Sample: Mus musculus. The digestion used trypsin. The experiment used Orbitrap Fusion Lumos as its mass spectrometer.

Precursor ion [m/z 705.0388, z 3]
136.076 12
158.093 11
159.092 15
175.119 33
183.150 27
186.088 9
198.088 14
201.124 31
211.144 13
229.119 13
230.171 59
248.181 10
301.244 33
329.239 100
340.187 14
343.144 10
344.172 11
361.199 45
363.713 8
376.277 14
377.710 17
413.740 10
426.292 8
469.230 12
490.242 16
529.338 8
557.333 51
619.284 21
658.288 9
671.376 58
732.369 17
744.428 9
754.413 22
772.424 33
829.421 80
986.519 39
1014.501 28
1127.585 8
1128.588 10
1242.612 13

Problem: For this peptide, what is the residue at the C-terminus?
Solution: R, arginine.

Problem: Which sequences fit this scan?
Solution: [+229.1629]-VPMNTVDLGQPIEEWR [0.99]

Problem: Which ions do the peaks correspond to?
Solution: 158.093 = y1-NH3, 159.092 = imm(W), 175.119 = y1, 183.150 = internal PI-CO, 186.088 = internal GQ, 201.124 = internal TV, 211.144 = internal PI, 229.119 = internal DL, 230.171 = tag ion, 301.244 = a1, 329.239 = b1, 340.187 = internal PIE, 343.144 = internal PMN, 344.172 = y2-NH3, 361.199 = y2, 426.292 = b2, 469.230 = internal PIEE, 490.242 = y3, 529.338 = a3, 557.333 = b3, 619.284 = y4, 658.288 = internal PMNTVD, 671.376 = b4, 732.369 = y5, 744.428 = a5, 754.413 = b5-H2O, 772.424 = b5, 829.421 = y6, 986.519 = b7, 1014.501 = y8, 1127.585 = y9, 1128.588 = y9+i, 1242.612 = y10

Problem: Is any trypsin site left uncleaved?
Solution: Zero.

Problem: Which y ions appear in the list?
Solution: y1, y2, y3, y4, y5, y6, y8, y9 and y10.

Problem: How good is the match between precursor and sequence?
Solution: Calculation gives m/z 705.0365, hence an error of +3.3 ppm.

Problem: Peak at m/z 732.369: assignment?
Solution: m/z 732.369: y5, the last 5 residues (IEEWR), charge 1+.